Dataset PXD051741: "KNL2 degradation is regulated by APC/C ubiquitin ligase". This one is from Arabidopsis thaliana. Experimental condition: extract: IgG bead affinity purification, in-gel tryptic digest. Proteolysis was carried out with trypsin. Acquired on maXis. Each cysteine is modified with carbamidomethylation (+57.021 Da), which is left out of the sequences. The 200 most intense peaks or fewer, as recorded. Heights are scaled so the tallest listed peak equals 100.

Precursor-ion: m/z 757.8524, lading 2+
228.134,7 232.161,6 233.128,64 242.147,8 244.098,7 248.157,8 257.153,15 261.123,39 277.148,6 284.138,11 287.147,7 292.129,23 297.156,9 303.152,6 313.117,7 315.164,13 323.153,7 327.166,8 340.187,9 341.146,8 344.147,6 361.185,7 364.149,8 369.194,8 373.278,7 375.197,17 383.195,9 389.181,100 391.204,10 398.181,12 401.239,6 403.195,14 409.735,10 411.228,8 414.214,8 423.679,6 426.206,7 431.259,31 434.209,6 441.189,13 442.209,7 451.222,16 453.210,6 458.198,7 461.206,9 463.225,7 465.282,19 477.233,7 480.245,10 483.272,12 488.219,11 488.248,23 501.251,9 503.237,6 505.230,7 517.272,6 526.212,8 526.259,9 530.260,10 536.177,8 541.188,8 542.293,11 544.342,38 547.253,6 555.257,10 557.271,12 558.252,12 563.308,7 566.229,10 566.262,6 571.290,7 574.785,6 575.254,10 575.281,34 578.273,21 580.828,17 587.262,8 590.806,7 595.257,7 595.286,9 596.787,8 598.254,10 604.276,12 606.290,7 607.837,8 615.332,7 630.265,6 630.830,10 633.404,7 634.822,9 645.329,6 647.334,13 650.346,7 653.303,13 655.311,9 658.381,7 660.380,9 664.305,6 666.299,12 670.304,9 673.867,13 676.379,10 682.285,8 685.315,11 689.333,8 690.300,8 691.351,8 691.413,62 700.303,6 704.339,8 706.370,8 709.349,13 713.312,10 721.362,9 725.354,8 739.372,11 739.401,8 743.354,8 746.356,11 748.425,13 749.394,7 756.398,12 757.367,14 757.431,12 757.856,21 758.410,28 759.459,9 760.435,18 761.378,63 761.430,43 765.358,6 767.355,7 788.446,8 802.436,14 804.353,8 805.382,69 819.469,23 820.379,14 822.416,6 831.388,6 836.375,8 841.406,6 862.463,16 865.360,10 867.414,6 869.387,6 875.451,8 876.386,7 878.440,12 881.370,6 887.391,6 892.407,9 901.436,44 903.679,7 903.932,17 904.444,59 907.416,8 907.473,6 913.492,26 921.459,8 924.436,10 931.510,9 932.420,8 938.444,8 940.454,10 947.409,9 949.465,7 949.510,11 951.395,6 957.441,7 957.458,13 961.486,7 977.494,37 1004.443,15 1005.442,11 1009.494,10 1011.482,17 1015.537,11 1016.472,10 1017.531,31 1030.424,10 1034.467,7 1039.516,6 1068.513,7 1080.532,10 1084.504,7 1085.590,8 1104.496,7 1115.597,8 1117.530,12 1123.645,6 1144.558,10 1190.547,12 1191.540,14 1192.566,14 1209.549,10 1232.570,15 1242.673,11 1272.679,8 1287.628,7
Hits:
1. PWGGIGAWADEAER (confidence 45%)
What each peak is: 375.197 = y3+; 690.300 = y6+; 876.386 = y7+; 947.409 = y8+; 1004.443 = y9+; 1117.530 = y10+; 284.138 = b2+; 398.181 = b4+; 1011.482 = b10+; 323.153 = b3-H2O+; 878.440 = b9-H2O+; 757.856 = p++; 1005.442 = y9+ isotope